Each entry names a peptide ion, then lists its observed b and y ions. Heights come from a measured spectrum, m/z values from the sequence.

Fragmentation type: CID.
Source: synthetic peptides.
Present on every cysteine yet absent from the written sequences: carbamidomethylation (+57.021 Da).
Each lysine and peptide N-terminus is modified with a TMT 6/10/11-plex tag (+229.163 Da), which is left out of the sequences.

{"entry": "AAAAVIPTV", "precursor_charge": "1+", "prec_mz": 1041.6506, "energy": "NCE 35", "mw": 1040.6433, "peak_list": [[372.244, 2, "b2"], [443.282, 6, "b3"], [514.319, 17, "b4"], [613.387, 51, "b5"], [726.471, 100, "b6"], [924.572, 3, "b8"]]}

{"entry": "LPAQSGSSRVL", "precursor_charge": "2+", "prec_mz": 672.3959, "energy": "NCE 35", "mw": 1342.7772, "peak_list": [[231.170, 2, "y2"], [343.254, 34, "b1"], [501.272, 3, "y10 2+"], [511.344, 3, "b3"], [557.314, 26, "b9 2+"], [606.849, 9, "b10 2+"], [618.357, 3, "y6"], [639.403, 6, "b4"], [705.389, 4, "y7"], [726.435, 3, "b5"], [783.456, 2, "b6"], [833.448, 2, "y8"], [870.488, 3, "b7"], [904.485, 2, "y9"], [957.520, 1, "b8"], [1001.537, 100, "y10"]]}

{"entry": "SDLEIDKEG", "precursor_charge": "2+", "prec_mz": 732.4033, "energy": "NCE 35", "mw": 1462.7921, "peak_list": [[317.202, 5, "b1"], [432.229, 47, "b2"], [545.313, 10, "b3"], [562.340, 100, "y3"], [574.306, 2, "y8 2+"], [630.366, 21, "b7 2+"], [674.356, 32, "b4"], [677.367, 16, "y4"], [694.887, 56, "b8 2+"], [787.440, 13, "b5"], [790.451, 22, "y5"], [902.467, 93, "b6"], [919.493, 13, "y6"], [1032.578, 44, "y7"], [1147.604, 7, "y8"]]}

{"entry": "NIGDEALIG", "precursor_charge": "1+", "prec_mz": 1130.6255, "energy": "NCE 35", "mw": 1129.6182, "peak_list": [[344.213, 3, "b1"], [457.297, 5, "b2"], [514.319, 2, "b3"], [629.346, 37, "b4"], [758.388, 23, "b5"], [829.425, 42, "b6"], [942.509, 97, "b7"], [1055.593, 100, "b8"]]}